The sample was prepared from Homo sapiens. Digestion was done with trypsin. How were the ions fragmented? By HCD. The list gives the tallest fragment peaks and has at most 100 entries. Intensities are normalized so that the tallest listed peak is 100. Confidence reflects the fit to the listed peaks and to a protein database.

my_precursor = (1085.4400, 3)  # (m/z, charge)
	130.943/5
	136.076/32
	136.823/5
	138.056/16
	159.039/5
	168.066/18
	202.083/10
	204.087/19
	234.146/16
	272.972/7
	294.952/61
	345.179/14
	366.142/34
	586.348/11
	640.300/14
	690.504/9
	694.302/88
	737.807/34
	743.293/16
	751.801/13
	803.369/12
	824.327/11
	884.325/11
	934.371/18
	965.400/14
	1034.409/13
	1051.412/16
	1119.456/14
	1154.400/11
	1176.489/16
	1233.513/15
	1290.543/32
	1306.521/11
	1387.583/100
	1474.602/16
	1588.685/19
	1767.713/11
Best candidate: GYN(deam)HGQGSYSYSNSYNSPGGGGGSDYNYESK, outside chance, 30% or GYNHGQGSYSYSNSYNSPGGGGGSDYNYESK via the M+1 peak, outside chance, 30% or GYNHGQ(deam)GSYSYSNSYNSPGGGGGSDYNYESK, outside chance, 20% or GYNHGQGSYSYSN(deam)SYNSPGGGGGSDYNYESK, outside chance, 5% or anything else, outside chance, 15%
Protein: Interleukin enhancer-binding factor 3 (ILF3, Q12906) | Organism: Homo sapiens | Observed mass: 3253.298 Da
Peak annotations, taking the likeliest candidate:
* 1387.583 = y14
* 694.302 = y14++
* 737.807 = y15++
* 136.076 = Y immonium
* 1290.543 = y13
* 1588.685 = y16
* 934.371 = b17++
* 234.146 = y2
* 1474.602 = y15
* 743.293 = b14-H2O++
* 1176.489 = y11
* 1233.513 = y12
* 1119.456 = y10
* 640.300 = y5
* 345.179 = y3-H2O
* 965.400 = b9
* 1034.409 = b10-H2O
* 803.369 = y6
* 202.083 = SN internal